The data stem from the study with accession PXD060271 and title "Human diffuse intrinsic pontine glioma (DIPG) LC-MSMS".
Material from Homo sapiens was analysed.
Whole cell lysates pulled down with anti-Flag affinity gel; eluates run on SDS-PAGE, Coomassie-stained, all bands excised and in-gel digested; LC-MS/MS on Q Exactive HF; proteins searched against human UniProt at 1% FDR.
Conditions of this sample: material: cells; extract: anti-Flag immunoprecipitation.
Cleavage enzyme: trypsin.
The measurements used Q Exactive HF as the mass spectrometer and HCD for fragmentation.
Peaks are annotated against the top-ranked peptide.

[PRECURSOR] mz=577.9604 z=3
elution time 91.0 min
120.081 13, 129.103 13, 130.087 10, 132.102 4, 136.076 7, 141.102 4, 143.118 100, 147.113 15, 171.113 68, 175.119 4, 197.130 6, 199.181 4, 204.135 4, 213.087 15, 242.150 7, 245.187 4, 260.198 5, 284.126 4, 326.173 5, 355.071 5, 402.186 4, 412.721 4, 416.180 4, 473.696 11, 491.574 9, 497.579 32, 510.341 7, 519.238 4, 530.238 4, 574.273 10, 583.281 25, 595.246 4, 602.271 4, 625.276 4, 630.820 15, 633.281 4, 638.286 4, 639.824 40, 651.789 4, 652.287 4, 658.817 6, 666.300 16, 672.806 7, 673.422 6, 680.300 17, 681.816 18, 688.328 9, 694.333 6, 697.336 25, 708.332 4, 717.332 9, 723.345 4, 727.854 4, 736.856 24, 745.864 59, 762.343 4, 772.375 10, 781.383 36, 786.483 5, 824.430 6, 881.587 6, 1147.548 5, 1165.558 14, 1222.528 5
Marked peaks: 147.113 y1, 260.198 y2, 510.341 y4, 786.483 y6, 1165.558 y9, 583.281 y9++, 639.824 y10++, 697.336 y11++, 745.864 y12++, 497.579 y12+++, 781.383 y13++, 171.113 b2, 242.150 b3, 1222.528 b11, 680.300 b12++, 129.103 y1-H2O, 130.087 y1-NH3, 1147.548 y9-H2O, 574.273 y9-H2O++, 630.820 y10-H2O++, 688.328 y11-H2O++, 736.856 y12-H2O++, 772.375 y13-H2O++, 143.118 a2, 213.087 internal PD, 284.126 internal APD, 326.173 internal PDL, 136.076 immonium Y
Proposed peptide: GLAPDLPEDLYHLIK plus a calcium ion in place of two protons (+37.947 Da), site not determined
Chance of being right: 90%
Other contenders: none
Source protein: Small ribosomal subunit protein uS15 (RPS13, P62277)
Location: 79-93
Organism: Homo sapiens
Observed mass: 1730.859 Da